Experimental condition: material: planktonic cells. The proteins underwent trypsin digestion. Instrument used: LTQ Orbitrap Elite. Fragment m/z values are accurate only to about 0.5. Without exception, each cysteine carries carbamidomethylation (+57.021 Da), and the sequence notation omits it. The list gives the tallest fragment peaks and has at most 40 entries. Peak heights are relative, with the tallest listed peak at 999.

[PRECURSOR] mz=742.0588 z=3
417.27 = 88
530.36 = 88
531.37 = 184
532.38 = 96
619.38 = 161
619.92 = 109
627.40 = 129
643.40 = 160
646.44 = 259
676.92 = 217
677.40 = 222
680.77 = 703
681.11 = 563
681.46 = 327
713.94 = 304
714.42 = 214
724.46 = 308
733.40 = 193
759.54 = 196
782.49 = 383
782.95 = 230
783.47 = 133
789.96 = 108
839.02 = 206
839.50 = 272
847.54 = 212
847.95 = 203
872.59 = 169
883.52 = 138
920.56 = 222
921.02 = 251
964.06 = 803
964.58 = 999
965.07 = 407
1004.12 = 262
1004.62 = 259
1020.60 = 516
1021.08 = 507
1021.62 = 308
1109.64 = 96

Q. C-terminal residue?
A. Lysine [K].

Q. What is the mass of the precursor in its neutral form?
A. 2223.155 Da, found by subtracting 1.00728 from the m/z and multiplying the difference by 3.

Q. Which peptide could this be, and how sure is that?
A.
- ALLSYLHSSHQDLLDALEAK (confidence 0.99)

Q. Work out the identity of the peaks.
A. b5-H2O 530.36, y5 531.37, b11++ 619.38, b6-H2O or y17+++ 643.40, y6 646.44, b12++ 676.92, y18+++ 680.77, y13++ 713.94, b13-H2O++ 724.46, b13++ 733.40, y7 759.54, y14++ 782.49, b14++ 789.96, b15++ 847.54, y8 872.59, y16++ 920.56, y17++ 964.06, b18++ 1004.12, y18++ 1020.60, b10 1109.64

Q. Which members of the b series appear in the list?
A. b10, b11, b12, b13, b14, b15 and b18.

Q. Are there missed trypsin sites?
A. There are none.

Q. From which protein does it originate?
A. ATP synthase subunit alpha (atpA, A0A1E7YX58), residues 471 to 490.

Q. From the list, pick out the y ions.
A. y5, y6, y7, y8, y13, y14, y16, y17 and y18.